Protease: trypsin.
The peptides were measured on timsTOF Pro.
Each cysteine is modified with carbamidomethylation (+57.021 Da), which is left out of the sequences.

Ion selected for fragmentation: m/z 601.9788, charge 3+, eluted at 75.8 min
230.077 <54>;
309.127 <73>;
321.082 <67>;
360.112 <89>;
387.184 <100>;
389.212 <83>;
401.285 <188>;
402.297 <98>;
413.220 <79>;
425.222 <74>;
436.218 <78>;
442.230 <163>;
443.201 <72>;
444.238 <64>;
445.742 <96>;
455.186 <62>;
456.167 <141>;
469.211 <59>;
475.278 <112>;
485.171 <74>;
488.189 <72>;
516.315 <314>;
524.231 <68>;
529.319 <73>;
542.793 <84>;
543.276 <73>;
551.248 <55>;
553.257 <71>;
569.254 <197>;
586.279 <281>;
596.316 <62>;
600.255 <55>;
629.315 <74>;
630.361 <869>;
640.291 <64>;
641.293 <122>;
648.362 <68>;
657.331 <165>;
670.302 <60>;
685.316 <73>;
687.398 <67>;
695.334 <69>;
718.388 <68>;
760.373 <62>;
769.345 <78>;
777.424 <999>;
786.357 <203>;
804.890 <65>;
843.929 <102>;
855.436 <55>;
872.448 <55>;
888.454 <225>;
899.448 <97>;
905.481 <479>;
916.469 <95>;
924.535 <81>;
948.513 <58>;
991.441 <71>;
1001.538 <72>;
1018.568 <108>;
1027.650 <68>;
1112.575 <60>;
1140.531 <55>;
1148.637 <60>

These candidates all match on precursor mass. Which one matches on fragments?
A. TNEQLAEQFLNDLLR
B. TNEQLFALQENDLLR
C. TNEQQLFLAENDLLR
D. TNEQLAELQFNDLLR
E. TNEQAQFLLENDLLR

TNEQLAELQFNDLLR (D).

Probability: 99%
Ion assignments:
230.08 internal ND
389.21 y(6)(2+)
401.29 y(3)
442.23 internal EQLA
444.24 y(7)-H2O(2+)
455.19 b(4)-H2O
456.17 b(4)-NH3
516.32 y(4)
569.25 b(5)-NH3
586.28 b(5)
630.36 y(5)
640.29 b(6)-NH3
657.33 b(6)
769.35 b(7)-NH3
777.42 y(6)
786.36 b(7)
888.45 y(7)-NH3
899.45 b(8)
905.48 y(7)
1001.54 y(8)-NH3
1018.57 y(8)